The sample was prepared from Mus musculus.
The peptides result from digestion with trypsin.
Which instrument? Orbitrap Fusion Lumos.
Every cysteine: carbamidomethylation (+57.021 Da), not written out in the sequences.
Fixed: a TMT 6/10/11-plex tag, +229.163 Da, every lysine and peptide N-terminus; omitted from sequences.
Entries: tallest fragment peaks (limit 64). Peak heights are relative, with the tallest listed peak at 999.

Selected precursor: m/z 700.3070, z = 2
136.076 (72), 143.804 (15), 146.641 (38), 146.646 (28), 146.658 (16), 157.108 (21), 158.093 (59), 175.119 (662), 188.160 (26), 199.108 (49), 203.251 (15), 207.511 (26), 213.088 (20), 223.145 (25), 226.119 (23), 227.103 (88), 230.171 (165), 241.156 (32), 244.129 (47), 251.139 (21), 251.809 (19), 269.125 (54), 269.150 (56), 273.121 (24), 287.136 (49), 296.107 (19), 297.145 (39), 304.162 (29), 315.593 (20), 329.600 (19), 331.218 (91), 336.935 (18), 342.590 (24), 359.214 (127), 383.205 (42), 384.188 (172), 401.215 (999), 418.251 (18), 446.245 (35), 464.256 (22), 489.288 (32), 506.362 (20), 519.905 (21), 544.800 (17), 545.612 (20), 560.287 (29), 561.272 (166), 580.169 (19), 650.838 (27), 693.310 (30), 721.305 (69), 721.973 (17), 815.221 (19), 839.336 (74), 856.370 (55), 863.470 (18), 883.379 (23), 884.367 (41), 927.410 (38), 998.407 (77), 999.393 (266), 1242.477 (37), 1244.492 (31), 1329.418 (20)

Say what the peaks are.
175.119 = y1, 304.162 = y2, 401.215 = y3, 839.336 = y6, 359.214 = b1, 446.245 = b2, 561.272 = b3, 721.305 = b4, 884.367 = b5, 999.393 = b6, 157.108 = y1-H2O, 158.093 = y1-NH3, 287.136 = y2-NH3, 383.205 = y3-H2O, 384.188 = y3-NH3, 331.218 = a1, 418.251 = a2, 693.310 = a4, 856.370 = a5, 199.108 = internal PE-CO, 213.088 = internal DP, 227.103 = internal PE, 136.076 = immonium Y, 230.171 = whole tag

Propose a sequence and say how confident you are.
ESN(+0.98)CYDPER
Assignment confidence: very high

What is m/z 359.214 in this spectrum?
m/z: 359.214 | Ion: b1 | Description: the first residue (E), charge 1+

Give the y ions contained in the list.
y1, y2, y3 and y6.

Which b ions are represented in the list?
b1, b2, b3, b4, b5 and b6.

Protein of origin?
Clathrin heavy chain 1 (Cltc, Q68FD5), residues 750 to 758 (shared; other genes: 1).